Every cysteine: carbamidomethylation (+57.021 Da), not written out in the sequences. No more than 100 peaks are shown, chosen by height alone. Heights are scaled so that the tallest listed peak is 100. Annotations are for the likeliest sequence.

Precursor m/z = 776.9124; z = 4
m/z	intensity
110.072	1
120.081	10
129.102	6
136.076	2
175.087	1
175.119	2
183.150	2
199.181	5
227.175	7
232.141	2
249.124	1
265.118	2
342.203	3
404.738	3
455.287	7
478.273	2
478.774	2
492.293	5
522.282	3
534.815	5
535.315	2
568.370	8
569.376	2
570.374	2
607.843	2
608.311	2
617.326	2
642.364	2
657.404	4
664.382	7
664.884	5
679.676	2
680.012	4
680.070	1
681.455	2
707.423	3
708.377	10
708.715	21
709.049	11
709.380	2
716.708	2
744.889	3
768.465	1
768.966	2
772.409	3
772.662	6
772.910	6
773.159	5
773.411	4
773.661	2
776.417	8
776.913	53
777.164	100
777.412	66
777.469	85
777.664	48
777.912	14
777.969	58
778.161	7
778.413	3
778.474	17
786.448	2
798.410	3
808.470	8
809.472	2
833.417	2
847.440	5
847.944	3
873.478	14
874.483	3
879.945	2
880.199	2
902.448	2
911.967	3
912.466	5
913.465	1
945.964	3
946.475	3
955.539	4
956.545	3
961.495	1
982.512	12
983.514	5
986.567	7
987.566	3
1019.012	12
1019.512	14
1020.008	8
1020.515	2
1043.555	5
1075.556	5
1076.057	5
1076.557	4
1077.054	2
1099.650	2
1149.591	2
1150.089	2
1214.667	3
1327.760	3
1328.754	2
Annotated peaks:
prec++++ M+1 777.164
prec++++ M+2 777.412
prec++++ 776.913
prec++++ M+3 777.664
y19+++ M+1 708.715
b18++ M+1 1019.512
b18++ 1019.012
b8 982.512
y19+++ M+2 709.049
Imm-F 120.081
y19+++ 708.377
y7 808.470
b18++ M+2 1020.008
prec-NH3++++ M+1 772.910
prec-NH3++++ 772.662
y9++ 534.815
b16++ M+1 912.466
b19++ M+1 1076.057
b19++ 1075.556
prec-NH3++++ M+2 773.159
y4 492.293
b15++ 847.440
b8 M+1 983.514
prec-NH3++++ M+3 773.411
y8 955.539
b19++ M+2 1076.557
b18+++ M+1 680.012
b15++ M+1 847.944
y6 707.423
prec-H2O++++ 772.409
y8 M+1 956.545
b16++ 911.967
y7++ 404.738
y8++ 478.273
b19++ M+3 1077.054
b18++ M+3 1020.515
y7 M+1 809.472
y1 175.119
b16+++ 608.311
y19+++ M+3 709.380
y9++ M+1 535.315
y8++ M+1 478.774
b18+++ 679.676
Imm-H 110.072
b17++ 961.495
Putative peptide: IHAREIFDSRGNPTVEVDLFTSKGLFR (confidence 0.90)
Theoretical neutral mass: 3103.6203 Da | Intensity explained: 58% | Cleavages seen: 10 of 26 | Order taken from the database: I1-D8, S9-V15, S22-K23, G24-F26
Apparently also in the isolation window: IILDLISESPIKGR, 2+, precursor 777.47. Ions: b2 227.175, y2 232.141, b4 455.287, b5 568.370, y5 570.374, y6 657.404, b6 681.455, y7 786.448, y8 873.478, y9 986.567, y10 1099.650, y12 1327.760

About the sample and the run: Source species: Homo sapiens. The sample: strain: K562; material: cytoplasmic fraction; extract: total protein; method: nanoLC-MS/MS Q Exactive Plus, data-dependent; fraction: unfractionated. Peptides were produced with trypsin as the protease. Dissociation method: HCD.